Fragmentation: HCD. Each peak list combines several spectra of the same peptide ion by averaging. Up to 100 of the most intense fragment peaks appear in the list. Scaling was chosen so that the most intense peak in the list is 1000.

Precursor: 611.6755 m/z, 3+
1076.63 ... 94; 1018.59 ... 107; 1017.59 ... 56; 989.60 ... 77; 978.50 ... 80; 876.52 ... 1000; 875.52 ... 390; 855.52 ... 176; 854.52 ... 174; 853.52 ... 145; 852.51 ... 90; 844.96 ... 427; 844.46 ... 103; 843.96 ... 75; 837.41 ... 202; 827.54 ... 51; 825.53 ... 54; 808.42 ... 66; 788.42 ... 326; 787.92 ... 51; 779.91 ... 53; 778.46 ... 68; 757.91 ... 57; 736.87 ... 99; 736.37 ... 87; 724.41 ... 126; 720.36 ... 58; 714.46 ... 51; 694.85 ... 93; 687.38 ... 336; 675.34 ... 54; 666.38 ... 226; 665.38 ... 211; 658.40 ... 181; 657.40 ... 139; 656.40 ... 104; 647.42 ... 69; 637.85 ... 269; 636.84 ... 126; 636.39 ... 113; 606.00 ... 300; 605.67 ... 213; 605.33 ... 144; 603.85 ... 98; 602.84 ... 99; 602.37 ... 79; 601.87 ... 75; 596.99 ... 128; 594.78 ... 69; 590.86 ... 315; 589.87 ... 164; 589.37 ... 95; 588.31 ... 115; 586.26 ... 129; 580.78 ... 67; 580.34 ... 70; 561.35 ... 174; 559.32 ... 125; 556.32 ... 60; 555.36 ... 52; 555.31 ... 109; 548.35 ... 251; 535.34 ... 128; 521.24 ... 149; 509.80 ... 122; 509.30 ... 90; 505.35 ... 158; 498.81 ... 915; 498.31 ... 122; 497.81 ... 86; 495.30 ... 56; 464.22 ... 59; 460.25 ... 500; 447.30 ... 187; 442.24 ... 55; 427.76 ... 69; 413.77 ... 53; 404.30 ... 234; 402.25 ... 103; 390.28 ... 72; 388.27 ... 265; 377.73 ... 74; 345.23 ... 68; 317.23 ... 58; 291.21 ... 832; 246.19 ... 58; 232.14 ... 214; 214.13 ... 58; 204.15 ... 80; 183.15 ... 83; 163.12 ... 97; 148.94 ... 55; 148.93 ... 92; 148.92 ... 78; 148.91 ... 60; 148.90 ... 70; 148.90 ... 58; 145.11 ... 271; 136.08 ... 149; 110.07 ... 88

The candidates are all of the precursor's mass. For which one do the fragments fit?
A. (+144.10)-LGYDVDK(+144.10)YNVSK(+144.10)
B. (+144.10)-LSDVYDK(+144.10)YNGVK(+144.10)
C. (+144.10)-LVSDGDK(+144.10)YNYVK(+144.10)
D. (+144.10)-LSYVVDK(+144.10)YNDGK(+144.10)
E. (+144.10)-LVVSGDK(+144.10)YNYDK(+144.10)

Final answer: B, (+144.10)-LSDVYDK(+144.10)YNGVK(+144.10). Number of matched b and y ions: 3 for A, 16 for B, 5 for C, 4 for D and 2 for E.

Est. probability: 99%
Peak annotations:
* 291.21 = y1+
* 390.28 = y2+
* 447.30 = y3+
* 561.35 = y4+
* 724.41 = y5+
* 498.81 = y6++
* 556.32 = y7++
* 637.85 = y8++
* 687.38 = y9++
* 788.42 = y11++
* 345.23 = b2+
* 460.25 = b3+
* 559.32 = b4+
* 837.41 = b6+
* 555.31 = b7++
* 636.84 = b8++
* 779.91 = y11-NH3++
* 442.24 = b3-H2O+
* 317.23 = a2+
* 605.67 = prec-H2O+++
* 606.00 = prec-NH3+++
* 136.08 = Imm-Y
* 145.11 = cleaved tag